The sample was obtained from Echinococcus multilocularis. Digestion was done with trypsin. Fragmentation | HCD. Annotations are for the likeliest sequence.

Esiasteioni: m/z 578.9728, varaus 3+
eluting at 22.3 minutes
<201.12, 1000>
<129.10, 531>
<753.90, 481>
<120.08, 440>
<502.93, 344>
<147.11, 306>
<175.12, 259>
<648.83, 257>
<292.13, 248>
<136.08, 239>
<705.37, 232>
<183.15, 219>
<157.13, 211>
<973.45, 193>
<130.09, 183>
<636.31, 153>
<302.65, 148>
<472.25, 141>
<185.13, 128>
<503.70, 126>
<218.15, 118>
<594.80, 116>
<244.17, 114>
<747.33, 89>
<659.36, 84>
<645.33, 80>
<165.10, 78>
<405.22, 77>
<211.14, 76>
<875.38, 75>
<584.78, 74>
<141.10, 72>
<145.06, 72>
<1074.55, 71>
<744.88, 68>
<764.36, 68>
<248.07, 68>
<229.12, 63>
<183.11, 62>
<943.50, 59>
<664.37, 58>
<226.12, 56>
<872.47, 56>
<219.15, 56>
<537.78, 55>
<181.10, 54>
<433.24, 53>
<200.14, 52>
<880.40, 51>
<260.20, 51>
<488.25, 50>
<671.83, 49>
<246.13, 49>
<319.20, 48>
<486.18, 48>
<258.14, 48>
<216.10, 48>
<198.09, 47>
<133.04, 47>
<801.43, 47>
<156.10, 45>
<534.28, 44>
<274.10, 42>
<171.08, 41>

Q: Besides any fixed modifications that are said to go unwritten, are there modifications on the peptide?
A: No reportable modification.

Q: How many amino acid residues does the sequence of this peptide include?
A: Its length is 15 residues.

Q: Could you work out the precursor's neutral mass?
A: 1733.897 Da, where the mass equals 3 times (m/z − 1.00728).

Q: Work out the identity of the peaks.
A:
ion	m/z
y1-H2O	129.10
y1-NH3	130.09
imm(Y)	136.08
y1	147.11
y2-H2O	200.14
a2	201.12
y2	218.15
b2	229.12
y5-NH3^2	258.14
y3	319.20
y4	433.24
y13^3	502.93
y10^2	584.78
y11^2	648.83
b6-H2O	664.37
y12^2	705.37
y13-H2O^2	744.88
y13^2	753.90
y14-H2O^2	801.43
y8-NH3	880.40

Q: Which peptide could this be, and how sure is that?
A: DLPLKDRDSYVNTAK
ID confidence: 99%